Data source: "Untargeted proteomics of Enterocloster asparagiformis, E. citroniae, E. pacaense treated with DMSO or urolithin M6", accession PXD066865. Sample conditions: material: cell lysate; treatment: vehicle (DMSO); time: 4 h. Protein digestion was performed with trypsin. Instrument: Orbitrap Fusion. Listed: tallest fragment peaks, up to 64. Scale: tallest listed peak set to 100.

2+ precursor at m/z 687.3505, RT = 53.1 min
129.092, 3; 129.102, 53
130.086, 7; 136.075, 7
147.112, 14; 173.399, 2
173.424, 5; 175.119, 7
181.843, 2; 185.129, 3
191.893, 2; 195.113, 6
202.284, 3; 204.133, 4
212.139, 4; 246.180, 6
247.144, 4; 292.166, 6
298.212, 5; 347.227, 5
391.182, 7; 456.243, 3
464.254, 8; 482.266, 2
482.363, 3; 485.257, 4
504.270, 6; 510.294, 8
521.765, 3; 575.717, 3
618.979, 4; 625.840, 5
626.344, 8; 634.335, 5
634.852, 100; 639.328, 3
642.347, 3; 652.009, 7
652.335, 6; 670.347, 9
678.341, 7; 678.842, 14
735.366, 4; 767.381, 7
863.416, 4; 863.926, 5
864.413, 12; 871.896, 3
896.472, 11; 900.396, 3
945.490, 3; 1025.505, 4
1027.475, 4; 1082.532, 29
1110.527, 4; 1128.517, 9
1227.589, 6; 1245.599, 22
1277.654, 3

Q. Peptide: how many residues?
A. It has 12 residues.

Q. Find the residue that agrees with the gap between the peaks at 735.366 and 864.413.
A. With a residue mass of 129.043, glutamate (E) matches the gap of 129.047.

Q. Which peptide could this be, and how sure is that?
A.
  KYGEGTVEYTVK	secure

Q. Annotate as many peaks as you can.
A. 129.102 y1-H2O, 130.086 y1-NH3, 136.075 immonium Y, 147.112 y1, 246.180 y2, 292.166 b2, 347.227 y3, 510.294 y4, 639.328 y5, 678.341 parent-H2O(2+), 678.842 parent-NH3(2+), 735.366 b7, 864.413 b8, 896.472 y8, 1025.505 y9, 1027.475 b9, 1082.532 y10, 1110.527 b10-H2O, 1128.517 b10, 1227.589 b11, 1245.599 y11